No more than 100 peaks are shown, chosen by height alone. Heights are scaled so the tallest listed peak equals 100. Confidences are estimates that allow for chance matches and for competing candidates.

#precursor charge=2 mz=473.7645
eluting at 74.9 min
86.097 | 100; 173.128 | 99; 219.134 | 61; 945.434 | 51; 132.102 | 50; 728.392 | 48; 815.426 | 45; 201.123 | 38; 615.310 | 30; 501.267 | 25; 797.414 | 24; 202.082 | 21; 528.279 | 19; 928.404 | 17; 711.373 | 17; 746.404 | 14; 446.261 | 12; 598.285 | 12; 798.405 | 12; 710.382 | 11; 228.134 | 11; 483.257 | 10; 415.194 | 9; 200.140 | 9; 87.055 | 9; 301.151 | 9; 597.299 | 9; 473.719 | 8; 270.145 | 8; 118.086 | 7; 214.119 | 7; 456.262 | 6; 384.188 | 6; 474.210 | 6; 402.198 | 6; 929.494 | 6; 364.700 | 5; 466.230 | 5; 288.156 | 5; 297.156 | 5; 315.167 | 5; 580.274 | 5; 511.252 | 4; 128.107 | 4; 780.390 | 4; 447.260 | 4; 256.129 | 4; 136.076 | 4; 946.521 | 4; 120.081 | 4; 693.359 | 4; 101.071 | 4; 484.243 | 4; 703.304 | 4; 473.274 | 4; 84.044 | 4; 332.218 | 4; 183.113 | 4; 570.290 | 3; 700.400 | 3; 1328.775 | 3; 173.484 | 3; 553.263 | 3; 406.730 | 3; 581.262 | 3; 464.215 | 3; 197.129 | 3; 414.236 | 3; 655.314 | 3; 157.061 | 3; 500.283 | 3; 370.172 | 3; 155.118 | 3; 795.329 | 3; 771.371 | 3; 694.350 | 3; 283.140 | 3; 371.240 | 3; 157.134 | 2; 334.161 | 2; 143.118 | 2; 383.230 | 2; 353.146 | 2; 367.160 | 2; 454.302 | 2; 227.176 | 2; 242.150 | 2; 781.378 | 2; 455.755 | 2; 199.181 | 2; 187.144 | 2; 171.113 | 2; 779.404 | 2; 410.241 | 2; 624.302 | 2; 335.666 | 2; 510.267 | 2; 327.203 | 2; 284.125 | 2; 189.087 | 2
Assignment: SISNVNISI
How sure: 0.99
PTMs: none
Elemental formula: C40H71N11O15
Calculated mass: 945.5131 Da
Precursor mass error: +1.4 ppm
Bond coverage: 7 of 8
Protein's organism: Homo sapiens
Stretches of unproven order: S1-I2
Fragment matches:
m/z 86.10: Imm-L/I
m/z 87.06: Imm-N
m/z 132.10: y1
m/z 173.13: a2
m/z 183.11: b2-H2O
m/z 200.14: internal NI-CO
m/z 201.12: b2
m/z 202.08: internal SN
m/z 214.12: internal NV
m/z 219.13: y2
m/z 228.13: internal NI
m/z 270.15: b3-H2O
m/z 283.14: internal SNV-H2O
m/z 288.16: b3
m/z 297.16: internal ISN-H2O
m/z 301.15: internal SNV
m/z 315.17: internal ISN
m/z 327.20: internal VNI
m/z 332.22: y3
m/z 384.19: b4-H2O
m/z 402.20: b4
m/z 414.24: internal ISNV
m/z 415.19: internal SNVN
m/z 446.26: y4
m/z 447.26: y4 isotope
m/z 473.27: a5
m/z 483.26: b5-H2O
m/z 484.24: b5-NH3
m/z 501.27: b5
m/z 597.30: b6-H2O
m/z 598.29: b6-NH3
m/z 615.31: b6
m/z 700.40: a7
m/z 710.38: b7-H2O
m/z 711.37: b7-NH3
m/z 728.39: b7
m/z 746.40: y7
m/z 797.41: b8-H2O
m/z 798.41: b8-NH3
m/z 815.43: b8
m/z 946.52: precursor

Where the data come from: Organism: Homo sapiens. Sample conditions: run type: fraction series; strain: SK-N-MC expressing HLA-A*02:01; material: cells; health: Ewing sarcoma; treatment: untreated; extract: HLA class I peptides (bb7.2 immunoprecipitation); fraction: 1. The peptides were analyzed without enzymatic digestion. Note that the instrument was Orbitrap Fusion.